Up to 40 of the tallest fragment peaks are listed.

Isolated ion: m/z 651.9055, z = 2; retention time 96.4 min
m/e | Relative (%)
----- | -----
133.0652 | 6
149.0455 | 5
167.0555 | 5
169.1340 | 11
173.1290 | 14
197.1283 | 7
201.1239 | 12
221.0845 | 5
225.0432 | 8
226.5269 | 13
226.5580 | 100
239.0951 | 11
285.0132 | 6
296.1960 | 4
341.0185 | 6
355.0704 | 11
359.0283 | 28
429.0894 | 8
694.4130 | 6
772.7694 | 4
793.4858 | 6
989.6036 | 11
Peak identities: 173.1290: a2 | 201.1239: b2 | 296.1960: b3-H2O | 694.4130: y6 | 793.4858: y7 | 989.6036: y9
Peptide: SLLPVVVFTLSK (prob. 90%)
Chemical formula: C63H107N13O16 | Calculated monoisotopic mass: 1301.7959 Da | Precursor error: +0.4 ppm | Stretches of unproven order: S1-L2, P4-V5, V7-K12

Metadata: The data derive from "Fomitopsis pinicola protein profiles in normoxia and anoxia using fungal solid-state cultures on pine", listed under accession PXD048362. The specimen is from Fomitopsis pinicola. Peptides were generated by digestion with trypsin. MS instrument: Orbitrap Exploris 480.